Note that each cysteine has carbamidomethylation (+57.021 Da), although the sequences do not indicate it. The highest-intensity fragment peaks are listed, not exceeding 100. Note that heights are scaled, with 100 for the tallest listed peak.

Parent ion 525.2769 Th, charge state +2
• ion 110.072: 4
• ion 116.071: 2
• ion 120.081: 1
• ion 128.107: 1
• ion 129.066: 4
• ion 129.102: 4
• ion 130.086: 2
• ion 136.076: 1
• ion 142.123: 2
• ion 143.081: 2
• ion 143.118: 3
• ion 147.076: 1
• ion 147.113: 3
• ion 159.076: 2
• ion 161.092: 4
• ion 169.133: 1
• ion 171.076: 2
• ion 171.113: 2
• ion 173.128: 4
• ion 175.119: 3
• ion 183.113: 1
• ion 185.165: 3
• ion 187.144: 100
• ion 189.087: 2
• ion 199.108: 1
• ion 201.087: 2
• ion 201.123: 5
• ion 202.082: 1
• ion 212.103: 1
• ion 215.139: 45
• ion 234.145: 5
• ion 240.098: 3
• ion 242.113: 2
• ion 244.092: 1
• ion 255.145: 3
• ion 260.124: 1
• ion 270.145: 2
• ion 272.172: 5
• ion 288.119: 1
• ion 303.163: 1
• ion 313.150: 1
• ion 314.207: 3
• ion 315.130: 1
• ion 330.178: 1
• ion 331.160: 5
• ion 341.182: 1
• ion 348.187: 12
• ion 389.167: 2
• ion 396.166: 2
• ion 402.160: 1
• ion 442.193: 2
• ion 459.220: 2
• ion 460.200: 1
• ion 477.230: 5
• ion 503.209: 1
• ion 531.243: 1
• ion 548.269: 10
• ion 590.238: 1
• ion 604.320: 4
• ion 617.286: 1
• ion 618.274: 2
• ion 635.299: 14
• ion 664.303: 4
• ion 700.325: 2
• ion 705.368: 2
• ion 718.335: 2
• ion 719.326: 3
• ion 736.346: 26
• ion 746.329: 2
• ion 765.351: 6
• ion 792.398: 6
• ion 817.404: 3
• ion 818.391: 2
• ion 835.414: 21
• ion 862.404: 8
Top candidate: TLVTSAENSK
Estimated confidence: 99%
Lower-ranked matches: none found
Modified residues: none; Chemical formula: C43H76N12O18; Precursor mass error: -0.8 ppm; Cleavages seen: 8 of 9; Measured neutral mass: 1048.539 Da
Annotation: 147.113 -> y(1)+ +K, 234.145 -> y(2)+ +S, 348.187 -> y(3)+ +N, 477.230 -> y(4)+ +E, 548.269 -> y(5)+ +A, 635.299 -> y(6)+ +S, 736.346 -> y(7)+ +T, 835.414 -> y(8)+ +V, 215.139 -> b(2)+ +TL, 314.207 -> b(3)+ +V, 129.102 -> y(1)-H2O+, 130.086 -> y(1)-NH3+, 330.178 -> y(3)-H2O+, 331.160 -> y(3)-NH3+, 459.220 -> y(4)-H2O+, 460.200 -> y(4)-NH3+, 531.243 -> y(5)-NH3+, 617.286 -> y(6)-H2O+, 618.274 -> y(6)-NH3+, 718.335 -> y(7)-H2O+, 719.326 -> y(7)-NH3+, 817.404 -> y(8)-H2O+, 818.391 -> y(8)-NH3+, 187.144 -> a(2)+, 159.076 -> internal-SA, 161.092 -> internal-TS-CO, 171.076 -> internal-TS-H2O, 173.128 -> internal-VT-CO, 183.113 -> internal-VT-H2O, 189.087 -> internal-TS, 201.087 -> internal-AE, 201.123 -> internal-VT, 202.082 -> internal-NS, 242.113 -> internal-TSA-H2O, 244.092 -> internal-EN, 260.124 -> internal-TSA, 288.119 -> internal-SAE, 315.130 -> internal-AEN, 389.167 -> internal-TSAE, 402.160 -> internal-SAEN

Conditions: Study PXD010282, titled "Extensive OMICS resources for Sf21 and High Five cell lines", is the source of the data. Species listed for the study: Spodoptera frugiperda and Trichoplusia ni. Conditions of this sample: strain: Sf21; material: cells; extract: tryptic peptides, high pH reversed-phase prefractionated; method: MaxQuant Andromeda peak list, HCD FTMS. The protein sample was treated with trypsin for digestion. Where isotope peaks gave a fragment's charge, it was converted to its singly charged m/z.